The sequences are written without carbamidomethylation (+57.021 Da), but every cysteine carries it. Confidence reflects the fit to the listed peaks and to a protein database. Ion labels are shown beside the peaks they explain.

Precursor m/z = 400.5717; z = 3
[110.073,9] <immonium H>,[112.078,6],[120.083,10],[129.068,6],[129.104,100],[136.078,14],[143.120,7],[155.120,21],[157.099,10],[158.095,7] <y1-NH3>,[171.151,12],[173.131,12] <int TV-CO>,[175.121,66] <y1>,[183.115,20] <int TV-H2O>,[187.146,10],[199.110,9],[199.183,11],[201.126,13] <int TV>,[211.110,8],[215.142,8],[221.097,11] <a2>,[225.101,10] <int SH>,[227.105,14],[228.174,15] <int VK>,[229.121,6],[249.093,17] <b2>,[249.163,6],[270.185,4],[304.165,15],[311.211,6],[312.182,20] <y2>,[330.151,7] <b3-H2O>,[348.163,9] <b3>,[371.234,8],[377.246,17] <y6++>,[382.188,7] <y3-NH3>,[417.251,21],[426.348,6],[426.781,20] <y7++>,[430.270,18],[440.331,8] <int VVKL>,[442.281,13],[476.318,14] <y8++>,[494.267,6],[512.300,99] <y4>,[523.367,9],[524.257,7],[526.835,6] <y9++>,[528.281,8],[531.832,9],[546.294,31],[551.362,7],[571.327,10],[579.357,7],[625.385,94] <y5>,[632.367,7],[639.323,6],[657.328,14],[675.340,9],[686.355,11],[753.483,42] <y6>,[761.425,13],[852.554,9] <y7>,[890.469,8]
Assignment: M[Oxidation]TVVKLISHR
Chance of being right: 99%
Calculated mass: 1198.6856 Da
Precursor mass error: +6.4 ppm
Bonds covered: 8 of 9
Taxon: Homo sapiens
Measured neutral mass: 1198.693 Da
Stretches of unproven order: I7-S8

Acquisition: This sample is of Homo sapiens origin. The digest was prepared with trypsin. The technique used to fragment the peptides was HCD.